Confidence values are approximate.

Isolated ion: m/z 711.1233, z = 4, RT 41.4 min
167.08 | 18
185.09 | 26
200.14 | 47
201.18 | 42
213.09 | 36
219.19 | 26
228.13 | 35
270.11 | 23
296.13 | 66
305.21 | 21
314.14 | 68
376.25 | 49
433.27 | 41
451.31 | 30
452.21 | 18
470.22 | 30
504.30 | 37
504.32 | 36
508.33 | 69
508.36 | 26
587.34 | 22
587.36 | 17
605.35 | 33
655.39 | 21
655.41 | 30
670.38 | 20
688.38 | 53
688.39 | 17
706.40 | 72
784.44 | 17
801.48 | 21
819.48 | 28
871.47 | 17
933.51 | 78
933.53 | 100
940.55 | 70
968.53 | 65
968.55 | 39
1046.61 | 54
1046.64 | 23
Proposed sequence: [iTRAQ8plex]-AGATTLNIPDTVGINMPSEFGK[iTRAQ8plex] (confident)
Modifications: an iTRAQ 8-plex tag on the N-terminus and an iTRAQ 8-plex tag on K22 | Precursor error: -19.8 ppm | Cleavages seen: 14 of 21 | Precursor neutral mass: 2840.464 Da
Peak assignments:
933.53 → b7
706.40 → b5
508.33 → y2
968.53 → y6
1046.61 → b8
376.25 → b1
433.27 → b2
504.32 → b3
605.35 → b4
655.41 → y3
451.31 → y1
819.48 → b6
185.09 → internal-PS
587.34 → b4-H2O
305.21 → whole tag
801.48 → b6-H2O
167.08 → internal-PS-H2O
784.44 → y4
871.47 → y5
688.39 → b5-H2O

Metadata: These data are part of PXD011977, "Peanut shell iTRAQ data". The biological source of the sample is Arachis hypogaea. Sample conditions: run type: fraction series; material: shell; extract: high-pH reversed-phase peptide fraction; itraq channels: mixed treatment conditions. The digesting enzyme was trypsin. Instrument for these spectra: TripleTOF 5600.